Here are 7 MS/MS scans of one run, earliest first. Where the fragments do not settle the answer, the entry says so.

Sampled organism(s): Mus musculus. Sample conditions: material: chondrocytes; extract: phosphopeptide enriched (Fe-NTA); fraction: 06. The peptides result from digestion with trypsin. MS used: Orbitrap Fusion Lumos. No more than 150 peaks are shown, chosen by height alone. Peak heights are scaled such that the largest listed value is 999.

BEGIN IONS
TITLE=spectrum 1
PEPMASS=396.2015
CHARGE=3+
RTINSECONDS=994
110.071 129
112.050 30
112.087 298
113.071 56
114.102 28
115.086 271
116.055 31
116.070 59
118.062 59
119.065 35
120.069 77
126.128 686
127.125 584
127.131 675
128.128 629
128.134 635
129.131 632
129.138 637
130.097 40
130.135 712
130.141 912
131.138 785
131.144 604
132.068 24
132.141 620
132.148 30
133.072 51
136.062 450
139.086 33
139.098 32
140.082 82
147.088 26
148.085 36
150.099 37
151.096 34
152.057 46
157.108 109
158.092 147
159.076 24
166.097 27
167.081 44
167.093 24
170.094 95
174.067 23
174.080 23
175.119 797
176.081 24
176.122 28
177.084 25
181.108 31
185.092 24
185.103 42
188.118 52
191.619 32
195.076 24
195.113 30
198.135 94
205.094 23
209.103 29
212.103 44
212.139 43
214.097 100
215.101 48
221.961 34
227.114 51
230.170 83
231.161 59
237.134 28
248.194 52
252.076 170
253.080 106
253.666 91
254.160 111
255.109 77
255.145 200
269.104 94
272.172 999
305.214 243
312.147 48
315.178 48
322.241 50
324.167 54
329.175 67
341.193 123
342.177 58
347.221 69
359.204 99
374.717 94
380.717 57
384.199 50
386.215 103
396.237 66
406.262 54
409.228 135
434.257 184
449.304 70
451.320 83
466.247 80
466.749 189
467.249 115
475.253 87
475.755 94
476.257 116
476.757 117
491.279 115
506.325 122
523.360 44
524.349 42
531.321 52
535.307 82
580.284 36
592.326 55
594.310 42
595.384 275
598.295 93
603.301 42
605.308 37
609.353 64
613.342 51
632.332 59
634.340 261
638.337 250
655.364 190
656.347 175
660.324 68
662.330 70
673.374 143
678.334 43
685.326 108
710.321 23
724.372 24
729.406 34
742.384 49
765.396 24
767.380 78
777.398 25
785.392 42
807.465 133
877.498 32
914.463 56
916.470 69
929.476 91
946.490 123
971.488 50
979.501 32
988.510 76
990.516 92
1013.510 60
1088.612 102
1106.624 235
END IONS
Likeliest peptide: [+304.2071]-EGTRS[+79.9663]PR
Confidence: 98%
Mass error: -0.1 ppm
Measured neutral mass: 1185.583 Da
Ions assigned: 272.17 -> y2+, 130.14 -> reporter ion, 175.12 -> y1+, 131.14 -> reporter ion, 130.14 -> reporter ion, 126.13 -> reporter ion, 127.13 -> reporter ion, 129.14 -> reporter ion, 128.13 -> reporter ion, 129.13 -> reporter ion, 128.13 -> reporter ion, 132.14 -> reporter ion, 131.14 -> reporter ion, 127.13 -> reporter ion, 112.09 -> immonium R-NH3, 305.21 -> whole tag, 255.15 -> y2-NH3+, 655.36 -> y6-H3PO4+, 434.26 -> b1+, 158.09 -> y1-NH3+, 409.23 -> b5-H3PO4++, 341.19 -> y3-H3PO4+, 491.28 -> b2+, 254.16 -> y2-H2O+, 157.11 -> y1-H2O+, 374.72 -> b4++, 592.33 -> b3+, 406.26 -> a1+, 315.18 -> int(GTR), 132.15 -> reporter ion, 176.12 -> y1+ M+1

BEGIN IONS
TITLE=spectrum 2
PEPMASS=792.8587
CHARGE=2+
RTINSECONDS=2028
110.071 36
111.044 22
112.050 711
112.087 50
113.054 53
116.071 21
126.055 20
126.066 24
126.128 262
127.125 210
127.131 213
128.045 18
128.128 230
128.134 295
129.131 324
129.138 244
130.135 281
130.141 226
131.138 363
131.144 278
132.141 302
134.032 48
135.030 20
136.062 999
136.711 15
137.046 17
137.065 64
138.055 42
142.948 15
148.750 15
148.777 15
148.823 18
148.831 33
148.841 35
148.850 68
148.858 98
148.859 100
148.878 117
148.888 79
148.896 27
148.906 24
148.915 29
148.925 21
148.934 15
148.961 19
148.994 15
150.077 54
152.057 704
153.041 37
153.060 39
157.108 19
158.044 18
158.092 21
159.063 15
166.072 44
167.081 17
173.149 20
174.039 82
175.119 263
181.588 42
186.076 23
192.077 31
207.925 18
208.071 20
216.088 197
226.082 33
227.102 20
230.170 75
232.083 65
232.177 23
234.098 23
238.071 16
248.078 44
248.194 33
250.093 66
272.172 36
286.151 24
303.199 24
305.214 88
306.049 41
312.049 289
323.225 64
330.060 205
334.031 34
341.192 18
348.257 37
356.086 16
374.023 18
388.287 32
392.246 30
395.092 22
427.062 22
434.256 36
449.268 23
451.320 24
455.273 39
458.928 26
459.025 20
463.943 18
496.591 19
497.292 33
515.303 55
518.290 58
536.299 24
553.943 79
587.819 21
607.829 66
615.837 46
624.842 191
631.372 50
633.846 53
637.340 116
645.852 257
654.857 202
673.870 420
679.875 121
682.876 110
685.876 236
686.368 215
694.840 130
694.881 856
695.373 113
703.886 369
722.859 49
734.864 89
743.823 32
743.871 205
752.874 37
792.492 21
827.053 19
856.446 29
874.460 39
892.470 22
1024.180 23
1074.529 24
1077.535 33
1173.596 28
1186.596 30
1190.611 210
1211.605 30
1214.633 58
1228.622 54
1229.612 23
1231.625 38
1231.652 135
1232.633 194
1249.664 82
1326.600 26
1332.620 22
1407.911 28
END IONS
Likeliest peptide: [+304.2071]-SGSIS[+79.9663]SSPS[+79.9663]RR
Confidence: 30%
Close rivals: [+304.2071]-SGSISSS[+79.9663]PS[+79.9663]RR (prob. 15%); [+304.2071]-SGSISS[+79.9663]SPS[+79.9663]RR (prob. 15%); [+304.2071]-SGSIS[+79.9663]SS[+79.9663]PSRR (prob. 10%); none of these (prob. 30%)
Measured neutral mass: 1583.703 Da
Ions assigned for the first candidate: 131.14 -> reporter ion, 129.13 -> reporter ion, 132.14 -> reporter ion, 128.13 -> reporter ion, 130.14 -> reporter ion, 131.14 -> reporter ion, 175.12 -> y1+, 126.13 -> reporter ion, 129.14 -> reporter ion, 128.13 -> reporter ion, 130.14 -> reporter ion, 127.13 -> reporter ion, 127.13 -> reporter ion, 743.87 -> parent-H3PO4++, 305.21 -> whole tag, 518.29 -> b3-H2O+, 112.09 -> immonium R-NH3, 631.37 -> b4-H2O+, 497.29 -> y4-H3PO4+, 392.25 -> b1+, 536.30 -> b3+, 449.27 -> b2+, 892.47 -> b7-H3PO4+, 158.09 -> y1-NH3+, 157.11 -> y1-H2O+

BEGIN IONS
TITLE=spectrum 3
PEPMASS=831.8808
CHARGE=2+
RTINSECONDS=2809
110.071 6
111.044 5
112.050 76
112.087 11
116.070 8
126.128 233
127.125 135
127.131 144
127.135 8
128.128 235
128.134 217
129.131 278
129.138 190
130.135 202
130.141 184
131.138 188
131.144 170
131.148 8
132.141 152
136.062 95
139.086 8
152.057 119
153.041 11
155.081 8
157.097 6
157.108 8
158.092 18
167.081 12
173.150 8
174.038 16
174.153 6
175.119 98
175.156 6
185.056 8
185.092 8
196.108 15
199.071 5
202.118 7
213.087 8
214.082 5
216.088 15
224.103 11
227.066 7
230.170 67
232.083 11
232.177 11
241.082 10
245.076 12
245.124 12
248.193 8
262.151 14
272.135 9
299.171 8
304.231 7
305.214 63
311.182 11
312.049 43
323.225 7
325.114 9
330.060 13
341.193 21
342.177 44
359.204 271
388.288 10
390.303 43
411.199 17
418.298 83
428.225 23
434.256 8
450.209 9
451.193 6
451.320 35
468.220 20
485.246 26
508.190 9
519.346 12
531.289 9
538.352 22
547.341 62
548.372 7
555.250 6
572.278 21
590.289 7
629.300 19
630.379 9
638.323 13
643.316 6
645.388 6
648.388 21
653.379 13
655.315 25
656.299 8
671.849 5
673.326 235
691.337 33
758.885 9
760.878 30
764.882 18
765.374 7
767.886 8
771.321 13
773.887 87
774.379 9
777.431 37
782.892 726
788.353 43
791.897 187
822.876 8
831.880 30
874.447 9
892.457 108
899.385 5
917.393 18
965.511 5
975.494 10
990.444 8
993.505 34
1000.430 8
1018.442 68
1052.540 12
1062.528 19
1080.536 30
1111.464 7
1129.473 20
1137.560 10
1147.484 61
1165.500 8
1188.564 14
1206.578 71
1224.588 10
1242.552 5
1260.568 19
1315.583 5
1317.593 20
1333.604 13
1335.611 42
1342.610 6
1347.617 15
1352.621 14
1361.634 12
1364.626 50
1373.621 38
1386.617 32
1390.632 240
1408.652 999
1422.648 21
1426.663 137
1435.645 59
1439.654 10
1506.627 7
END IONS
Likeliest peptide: [+304.2071]-LETEDTSGS[+79.9663]PSR
Confidence: 99%
Mass error: +0.0 ppm
Measured neutral mass: 1661.747 Da
Ions assigned: 782.89 -> parent-H3PO4++, 129.13 -> reporter ion, 359.20 -> y3+, 673.33 -> y7-H3PO4+, 128.13 -> reporter ion, 126.13 -> reporter ion, 128.13 -> reporter ion, 130.14 -> reporter ion, 129.14 -> reporter ion, 131.14 -> reporter ion, 130.14 -> reporter ion, 131.14 -> reporter ion, 132.14 -> reporter ion, 127.13 -> reporter ion, 127.13 -> reporter ion, 892.46 -> b5+, 175.12 -> y1+, 418.30 -> b1+, 1206.58 -> b9-H3PO4+, 1018.44 -> y10-H3PO4+, 305.21 -> whole tag, 547.34 -> b2+, 1147.48 -> y11-H3PO4+, 342.18 -> y3-NH3+, 390.30 -> a1+, 788.35 -> y8-H3PO4+, 777.43 -> b4+, 993.51 -> b6+, 831.88 -> parent++, 1080.54 -> b7+, 485.25 -> y5-H3PO4+, 428.23 -> y4-H3PO4+, 572.28 -> y6-H3PO4+, 341.19 -> y3-H2O+, 648.39 -> b3+, 1062.53 -> b7-H2O+, 917.39 -> y9-H3PO4+, 158.09 -> y1-NH3+, 262.15 -> y2+, 245.12 -> y2-NH3+, 167.08 -> int(PS-H2O), 519.35 -> a2+, 245.08 -> int(ED), 1052.54 -> a7+, 112.09 -> immonium R-NH3, 975.49 -> b6-H2O+, 1137.56 -> b8+, 630.38 -> b3-H2O+, 508.19 -> y9++, 874.45 -> b5-H2O+, 185.09 -> int(PS), 822.88 -> parent-H2O++, 157.11 -> y1-H2O+, 127.14 -> reporter ion, 131.15 -> reporter ion, 227.07 -> int(ED-H2O), 157.10 -> int(PS-CO), 965.51 -> a6+

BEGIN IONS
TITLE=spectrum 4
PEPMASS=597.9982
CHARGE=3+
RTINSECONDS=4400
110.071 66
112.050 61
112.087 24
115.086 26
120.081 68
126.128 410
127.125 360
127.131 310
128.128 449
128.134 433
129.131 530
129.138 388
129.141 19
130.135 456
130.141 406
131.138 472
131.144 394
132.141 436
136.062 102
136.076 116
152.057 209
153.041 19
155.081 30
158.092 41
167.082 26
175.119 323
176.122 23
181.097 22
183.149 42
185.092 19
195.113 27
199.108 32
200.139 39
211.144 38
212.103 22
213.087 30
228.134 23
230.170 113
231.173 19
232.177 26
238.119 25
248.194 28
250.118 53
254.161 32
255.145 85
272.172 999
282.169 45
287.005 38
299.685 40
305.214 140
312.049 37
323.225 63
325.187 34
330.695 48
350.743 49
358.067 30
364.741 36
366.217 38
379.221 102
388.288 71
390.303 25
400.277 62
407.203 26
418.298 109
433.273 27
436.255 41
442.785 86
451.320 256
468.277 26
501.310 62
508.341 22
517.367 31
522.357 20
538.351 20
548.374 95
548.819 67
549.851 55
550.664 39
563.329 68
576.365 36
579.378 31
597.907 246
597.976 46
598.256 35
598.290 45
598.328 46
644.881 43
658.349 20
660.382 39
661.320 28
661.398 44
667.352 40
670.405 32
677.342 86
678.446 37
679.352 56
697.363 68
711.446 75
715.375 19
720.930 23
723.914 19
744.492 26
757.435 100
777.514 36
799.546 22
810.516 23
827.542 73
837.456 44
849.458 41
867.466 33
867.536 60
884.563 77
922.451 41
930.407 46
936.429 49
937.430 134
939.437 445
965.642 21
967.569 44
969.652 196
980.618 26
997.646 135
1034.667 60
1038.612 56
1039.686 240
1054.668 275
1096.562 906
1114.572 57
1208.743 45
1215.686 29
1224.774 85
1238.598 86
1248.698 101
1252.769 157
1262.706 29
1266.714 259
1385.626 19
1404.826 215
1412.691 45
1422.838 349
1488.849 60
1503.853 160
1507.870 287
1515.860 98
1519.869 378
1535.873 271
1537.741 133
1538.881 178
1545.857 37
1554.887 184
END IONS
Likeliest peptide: [+304.2071]-RGPLVGIGPTST[+79.9663]PR
Confidence: 90%
Close rivals: [+304.2071]-RGPLVGIGPTS[+79.9663]TPR (prob. 5%)
Mass error: -0.1 ppm
Measured neutral mass: 1790.973 Da
Ions assigned for the first candidate: 272.17 -> y2+, 129.13 -> reporter ion, 131.14 -> reporter ion, 130.14 -> reporter ion, 128.13 -> reporter ion, 132.14 -> reporter ion, 128.13 -> reporter ion, 126.13 -> reporter ion, 130.14 -> reporter ion, 131.14 -> reporter ion, 129.14 -> reporter ion, 127.13 -> reporter ion, 1422.84 -> b12-H3PO4+, 175.12 -> y1+, 127.13 -> reporter ion, 1054.67 -> b8+, 969.65 -> a7+, 1252.77 -> b10+, 305.21 -> whole tag, 997.65 -> b7+, 442.79 -> b6++, 1224.77 -> a10+, 255.15 -> y2-NH3+, 884.56 -> b6+, 711.45 -> b4-NH3+, 827.54 -> b5+, 697.36 -> y7-H3PO4+, 501.31 -> b2-NH3+, 867.54 -> b6-NH3+, 661.40 -> b11-H2O++, 158.09 -> y1-NH3+, 299.69 -> b3-NH3++, 364.74 -> b4++, 576.37 -> b9++, 325.19 -> int(GIGP), 867.47 -> y9-H3PO4+, 670.41 -> b11++, 254.16 -> y2-H2O+, 980.62 -> b7-NH3+, 112.09 -> immonium R-NH3, 176.12 -> y1+ M+1, 810.52 -> b5-NH3+, 228.13 -> int(GIG), 799.55 -> a5+, 129.14 -> reporter ion

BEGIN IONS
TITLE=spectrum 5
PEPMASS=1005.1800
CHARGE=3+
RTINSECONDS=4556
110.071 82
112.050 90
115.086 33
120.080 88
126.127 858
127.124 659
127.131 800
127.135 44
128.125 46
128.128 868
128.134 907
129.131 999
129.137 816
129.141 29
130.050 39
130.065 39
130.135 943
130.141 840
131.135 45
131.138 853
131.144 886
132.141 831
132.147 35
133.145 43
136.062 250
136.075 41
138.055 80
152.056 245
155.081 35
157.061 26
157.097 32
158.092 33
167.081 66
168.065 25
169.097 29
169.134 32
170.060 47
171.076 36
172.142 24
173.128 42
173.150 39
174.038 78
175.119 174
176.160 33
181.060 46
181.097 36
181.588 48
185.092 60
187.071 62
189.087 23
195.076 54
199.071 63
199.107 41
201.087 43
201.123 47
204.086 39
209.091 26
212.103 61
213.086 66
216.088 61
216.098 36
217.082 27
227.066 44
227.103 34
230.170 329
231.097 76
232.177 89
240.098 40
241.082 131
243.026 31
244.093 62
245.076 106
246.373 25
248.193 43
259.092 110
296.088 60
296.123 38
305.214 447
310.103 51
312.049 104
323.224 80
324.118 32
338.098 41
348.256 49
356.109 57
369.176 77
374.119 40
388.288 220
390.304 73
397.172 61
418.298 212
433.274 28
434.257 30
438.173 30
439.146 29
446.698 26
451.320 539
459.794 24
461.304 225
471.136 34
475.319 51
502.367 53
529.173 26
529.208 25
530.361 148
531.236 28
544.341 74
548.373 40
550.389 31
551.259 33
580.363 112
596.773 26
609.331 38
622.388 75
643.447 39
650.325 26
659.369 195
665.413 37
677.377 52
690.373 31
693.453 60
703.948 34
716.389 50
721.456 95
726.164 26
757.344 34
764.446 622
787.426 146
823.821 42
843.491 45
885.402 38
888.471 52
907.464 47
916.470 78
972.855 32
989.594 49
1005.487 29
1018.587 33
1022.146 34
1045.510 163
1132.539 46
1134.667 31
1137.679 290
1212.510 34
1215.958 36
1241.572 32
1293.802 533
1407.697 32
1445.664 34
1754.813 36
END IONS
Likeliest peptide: [+304.2071]-LGS[+79.9663]DGAEESM[+15.9949]ETLPK[+304.2071]PSEK[+304.2071]
Confidence: 99%
Mass error: -0.1 ppm
Measured neutral mass: 3012.518 Da
Ions assigned: 129.13 -> reporter ion, 130.14 -> reporter ion, 128.13 -> reporter ion, 131.14 -> reporter ion, 128.13 -> reporter ion, 126.13 -> reporter ion, 131.14 -> reporter ion, 130.14 -> reporter ion, 132.14 -> reporter ion, 129.14 -> reporter ion, 127.13 -> reporter ion, 127.12 -> reporter ion, 764.45 -> y4+, 451.32 -> y1+, 1293.80 -> y6+, 305.21 -> whole tag, 418.30 -> b1+, 659.37 -> b4-H3PO4+, 1045.51 -> b8-H3PO4+, 787.43 -> b6-H3PO4+, 580.36 -> y2+, 916.47 -> b7-H3PO4+, 544.34 -> b3-H3PO4+, 390.30 -> a1+, 244.09 -> int(DGA), 475.32 -> b2+, 716.39 -> b5-H3PO4+, 128.13 -> reporter ion, 1132.54 -> b9-H3PO4+, 131.14 -> reporter ion, 843.49 -> int(PK[+304.2071]PSE), 127.14 -> reporter ion, 133.15 -> reporter ion, 643.45 -> int(LPK[+304.2071]), 885.40 -> b6+, 132.15 -> reporter ion, 703.95 -> y7++, 757.34 -> b4+, 1212.51 -> b9-H2O+, 129.14 -> reporter ion

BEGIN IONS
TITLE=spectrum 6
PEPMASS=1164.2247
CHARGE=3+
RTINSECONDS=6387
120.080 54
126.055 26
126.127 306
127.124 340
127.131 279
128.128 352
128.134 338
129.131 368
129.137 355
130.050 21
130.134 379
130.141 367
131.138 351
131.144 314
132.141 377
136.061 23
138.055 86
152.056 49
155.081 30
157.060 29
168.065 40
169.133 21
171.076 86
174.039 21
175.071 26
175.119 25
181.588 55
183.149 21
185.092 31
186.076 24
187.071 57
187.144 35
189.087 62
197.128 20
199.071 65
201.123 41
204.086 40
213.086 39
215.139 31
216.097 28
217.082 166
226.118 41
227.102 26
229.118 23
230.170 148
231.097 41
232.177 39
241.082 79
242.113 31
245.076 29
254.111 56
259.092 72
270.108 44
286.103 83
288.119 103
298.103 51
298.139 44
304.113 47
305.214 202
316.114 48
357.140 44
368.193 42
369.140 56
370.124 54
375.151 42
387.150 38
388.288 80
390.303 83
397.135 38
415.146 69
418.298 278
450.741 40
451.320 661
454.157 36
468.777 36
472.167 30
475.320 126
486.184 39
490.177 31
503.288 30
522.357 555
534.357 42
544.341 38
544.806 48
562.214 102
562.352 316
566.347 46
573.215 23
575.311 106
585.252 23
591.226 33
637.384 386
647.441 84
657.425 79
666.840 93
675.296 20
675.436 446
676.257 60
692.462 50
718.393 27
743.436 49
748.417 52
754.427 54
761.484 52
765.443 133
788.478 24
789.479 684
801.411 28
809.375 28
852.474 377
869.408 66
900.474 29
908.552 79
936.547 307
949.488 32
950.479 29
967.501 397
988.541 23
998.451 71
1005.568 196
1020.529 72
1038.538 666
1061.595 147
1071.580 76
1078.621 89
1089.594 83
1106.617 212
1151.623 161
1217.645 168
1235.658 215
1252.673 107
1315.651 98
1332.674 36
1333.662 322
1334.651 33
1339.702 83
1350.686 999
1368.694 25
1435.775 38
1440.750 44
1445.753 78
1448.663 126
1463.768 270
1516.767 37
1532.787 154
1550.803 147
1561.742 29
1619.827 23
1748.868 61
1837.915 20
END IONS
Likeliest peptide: [+304.2071]-LGSLNFS[+79.9663]TEDLSSEADTSTIADSQDAK[+304.2071]
Confidence: 80%
Close rivals: [+304.2071]-LGSLNFST[+79.9663]EDLSSEADTSTIADSQDAK[+304.2071] (prob. 20%)
Measured neutral mass: 3489.652 Da
Ions assigned for the first candidate: 1350.69 -> b10-H3PO4+, 789.48 -> b5+, 1038.54 -> y7+, 451.32 -> y1+, 522.36 -> y2+, 675.44 -> b4+, 967.50 -> y6+, 637.38 -> y3+, 130.13 -> reporter ion, 132.14 -> reporter ion, 852.47 -> y5+, 129.13 -> reporter ion, 130.14 -> reporter ion, 129.14 -> reporter ion, 128.13 -> reporter ion, 131.14 -> reporter ion, 127.12 -> reporter ion, 128.13 -> reporter ion, 562.35 -> b3+, 131.14 -> reporter ion, 936.55 -> b6+, 126.13 -> reporter ion, 127.13 -> reporter ion, 418.30 -> b1+, 1463.77 -> b11-H3PO4+, 1235.66 -> b9-H3PO4+, 1106.62 -> b8-H3PO4+, 305.21 -> whole tag, 1005.57 -> b7-H3PO4+, 217.08 -> int(SE), 1151.62 -> y8+, 1550.80 -> b12-H3PO4+, 765.44 -> y4+, 475.32 -> b2+, 1448.66 -> b10+, 1252.67 -> y9+, 288.12 -> int(SEA), 171.08 -> int(TS-H2O), 647.44 -> a4+, 286.10 -> int(SSE-H2O), 390.30 -> a1+, 1339.70 -> y10+, 657.43 -> b4-H2O+, 908.55 -> a6+, 1020.53 -> y7-H2O+, 199.07 -> int(SE-H2O), 189.09 -> int(TS), 187.07 -> int(AD), 120.08 -> immonium F, 748.42 -> y4-NH3+, 761.48 -> a5+, 298.10 -> int(EAD-H2O), 316.11 -> int(EAD), 304.11 -> int(SSE), 270.11 -> int(SEA-H2O), 1440.75 -> y11+, 534.36 -> a3+, 375.15 -> int(SSEA), 201.12 -> int(SL), 231.10 -> int(TE), 213.09 -> int(TE-H2O), 544.34 -> b3-H2O+, 187.14 -> int(TI-CO), 949.49 -> y6-H2O+, 215.14 -> int(TI), 1561.74 -> b11+, 950.48 -> y6-NH3+, 245.08 -> int(ED), 157.06 -> int(SS-H2O), 216.10 -> int(SQ), 175.07 -> int(SS), 229.12 -> int(DL), 1837.92 -> b15-H3PO4+, 197.13 -> int(TI-H2O)

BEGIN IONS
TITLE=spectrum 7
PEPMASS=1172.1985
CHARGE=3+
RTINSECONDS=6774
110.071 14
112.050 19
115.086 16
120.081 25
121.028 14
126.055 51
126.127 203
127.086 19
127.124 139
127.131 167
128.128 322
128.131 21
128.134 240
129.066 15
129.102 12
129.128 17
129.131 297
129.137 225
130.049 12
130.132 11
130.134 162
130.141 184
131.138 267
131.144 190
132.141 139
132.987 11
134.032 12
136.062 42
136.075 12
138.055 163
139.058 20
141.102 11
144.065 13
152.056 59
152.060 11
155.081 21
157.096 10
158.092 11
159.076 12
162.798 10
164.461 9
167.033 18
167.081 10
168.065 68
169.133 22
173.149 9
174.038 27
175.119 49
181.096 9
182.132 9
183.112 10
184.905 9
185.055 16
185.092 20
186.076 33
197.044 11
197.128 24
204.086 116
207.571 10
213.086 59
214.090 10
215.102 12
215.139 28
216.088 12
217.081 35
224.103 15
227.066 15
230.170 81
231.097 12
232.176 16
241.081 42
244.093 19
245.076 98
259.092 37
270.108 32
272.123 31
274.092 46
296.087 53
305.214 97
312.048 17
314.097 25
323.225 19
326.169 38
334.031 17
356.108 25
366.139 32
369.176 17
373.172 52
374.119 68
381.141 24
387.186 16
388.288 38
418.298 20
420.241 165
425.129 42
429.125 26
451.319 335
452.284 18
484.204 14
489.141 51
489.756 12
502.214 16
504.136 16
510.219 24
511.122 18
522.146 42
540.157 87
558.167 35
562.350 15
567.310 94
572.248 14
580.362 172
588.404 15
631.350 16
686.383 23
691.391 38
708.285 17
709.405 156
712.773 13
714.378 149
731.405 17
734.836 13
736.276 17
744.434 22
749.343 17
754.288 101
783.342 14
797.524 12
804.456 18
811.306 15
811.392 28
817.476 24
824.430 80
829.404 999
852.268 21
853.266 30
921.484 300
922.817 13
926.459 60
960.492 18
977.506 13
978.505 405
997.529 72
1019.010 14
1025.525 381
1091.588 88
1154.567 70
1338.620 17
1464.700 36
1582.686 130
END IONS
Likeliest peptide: [+304.2071]-DFFDPVES[+79.9663]DEDITGVDEELGPDEEK[+304.2071]
Confidence: 98%
Mass error: +0.1 ppm
Measured neutral mass: 3513.574 Da
Ions assigned: 829.40 -> b4+, 978.51 -> y6+, 1025.53 -> b6+, 451.32 -> y1+, 128.13 -> reporter ion, 921.48 -> y5+, 129.13 -> reporter ion, 131.14 -> reporter ion, 128.13 -> reporter ion, 129.14 -> reporter ion, 126.13 -> reporter ion, 131.14 -> reporter ion, 130.14 -> reporter ion, 580.36 -> y2+, 127.13 -> reporter ion, 420.24 -> b1+, 130.13 -> reporter ion, 709.41 -> y3+, 714.38 -> b3+, 127.12 -> reporter ion, 132.14 -> reporter ion, 1582.69 -> b11-H3PO4+, 245.08 -> int(DE), 305.21 -> whole tag, 567.31 -> b2+, 1091.59 -> y7+, 824.43 -> y4+, 997.53 -> a6+, 1154.57 -> b7+, 374.12 -> int(DEE), 926.46 -> b5+, 213.09 -> int(DP), 373.17 -> int(TGVD), 241.08 -> int(EE-H2O), 326.17 -> int(PVE), 691.39 -> y3-H2O+, 259.09 -> int(EE), 1464.70 -> y10+, 217.08 -> int(DE-CO), 270.11 -> int(GPD), 272.12 -> int(GVD), 215.14 -> int(IT), 811.39 -> b4-H2O+, 120.08 -> immonium F, 356.11 -> int(DEE-H2O), 197.13 -> int(PV), 686.38 -> a3+, 169.13 -> int(PV-CO), 128.13 -> reporter ion, 155.08 -> int(GP), 185.09 -> int(DP-CO), 127.09 -> int(GP-CO), 960.49 -> y6-H2O+, 129.13 -> reporter ion, 1338.62 -> b9-H3PO4+, 387.19 -> int(DITG), 562.35 -> y2-H2O+, 227.07 -> int(DE-H2O), 129.10 -> int(GV-CO), 215.10 -> int(VD), 159.08 -> int(TG), 489.76 -> y6++, 231.10 -> int(EE-CO), 130.13 -> reporter ion, 214.09 -> int(DP) M+1, 157.10 -> int(GV)